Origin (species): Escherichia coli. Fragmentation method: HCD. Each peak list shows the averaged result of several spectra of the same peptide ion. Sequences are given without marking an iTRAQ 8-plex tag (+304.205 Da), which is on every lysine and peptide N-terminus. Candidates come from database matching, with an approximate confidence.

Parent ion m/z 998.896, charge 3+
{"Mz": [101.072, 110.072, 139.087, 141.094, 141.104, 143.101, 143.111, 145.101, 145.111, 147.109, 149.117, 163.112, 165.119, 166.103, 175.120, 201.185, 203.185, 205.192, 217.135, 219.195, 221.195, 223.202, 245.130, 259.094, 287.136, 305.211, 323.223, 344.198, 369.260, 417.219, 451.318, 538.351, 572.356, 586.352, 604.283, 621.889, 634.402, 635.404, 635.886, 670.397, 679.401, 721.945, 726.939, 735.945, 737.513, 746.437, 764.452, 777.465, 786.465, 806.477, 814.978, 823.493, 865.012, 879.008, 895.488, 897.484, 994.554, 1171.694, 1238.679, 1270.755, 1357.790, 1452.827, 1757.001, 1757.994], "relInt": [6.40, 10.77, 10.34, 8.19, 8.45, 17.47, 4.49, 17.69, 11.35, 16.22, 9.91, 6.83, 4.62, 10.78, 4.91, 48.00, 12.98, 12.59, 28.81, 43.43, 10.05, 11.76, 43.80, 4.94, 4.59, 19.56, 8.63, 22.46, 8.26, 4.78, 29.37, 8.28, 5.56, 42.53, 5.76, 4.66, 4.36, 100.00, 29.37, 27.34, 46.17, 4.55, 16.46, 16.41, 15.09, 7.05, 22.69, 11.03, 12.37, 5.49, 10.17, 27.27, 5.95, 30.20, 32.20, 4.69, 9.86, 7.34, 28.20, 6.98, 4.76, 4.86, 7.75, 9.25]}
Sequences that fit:
- KFTGEVSLTGQPFVMEPSK (confident)
Chemical formula: C115[13C]21H220N31[15N]3O38S
Monoisotopic mass: 2993.6664 Da
Matched intensity: 65%
Backbone bonds with an ion: 14 of 18
From protein: Elongation factor Ts (tsf, P0A6P1)
Residues the ladder does not order: F2-E5, P12-F13
Peaks accounted for:
635.404 y3
679.401 b7++
245.130 internal-PF
586.352 b5++
895.488 y5
879.008 b11++
451.318 y1
635.886 b6++
217.135 internal-PF-CO
1238.679 y8
670.397 b7-H2O++
764.452 y4
344.198 internal-PFV
305.211 tag ion
726.939 b8-H2O++
735.945 b8++
737.513 b1
786.465 b9++
777.465 b9-H2O++
814.978 b10++
994.554 y6
1757.994 b11 iso1
538.351 y2
369.260 b1++
1757.001 b11
1171.694 b5
746.437 y4-H2O
1270.755 b6
101.072 immonium Q
604.283 internal-PFVME
1357.790 b7
287.136 internal-TGQ